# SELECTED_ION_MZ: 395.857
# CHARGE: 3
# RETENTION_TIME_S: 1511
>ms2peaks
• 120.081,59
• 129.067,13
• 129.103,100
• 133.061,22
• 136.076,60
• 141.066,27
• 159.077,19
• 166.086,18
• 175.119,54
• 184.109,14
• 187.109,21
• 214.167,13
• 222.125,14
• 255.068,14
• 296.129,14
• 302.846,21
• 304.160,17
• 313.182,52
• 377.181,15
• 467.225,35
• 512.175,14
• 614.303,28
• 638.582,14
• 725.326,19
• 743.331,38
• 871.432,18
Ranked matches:
1) ADQKEFYER, probability 99%
Mods: none
Calculated mass: 1184.5462 Da
Backbone bonds with an ion: 6 of 8
Precursor neutral mass: 1184.549 Da
Order not shown by the fragments: A1-Q3
Ion assignments:
175.119 y1
304.160 y2
467.225 y3
614.303 y4
743.331 y5
871.432 y6
725.326 y5-H2O
159.077 a2
120.081 imm. F
136.076 imm. Y

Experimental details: Recorded for this sample: material: conidial surface peptides (trypsin shaving); medium: potato dextrose agar. The proteins were cleaved with trypsin. For these measurements the instrument was Q Exactive HF.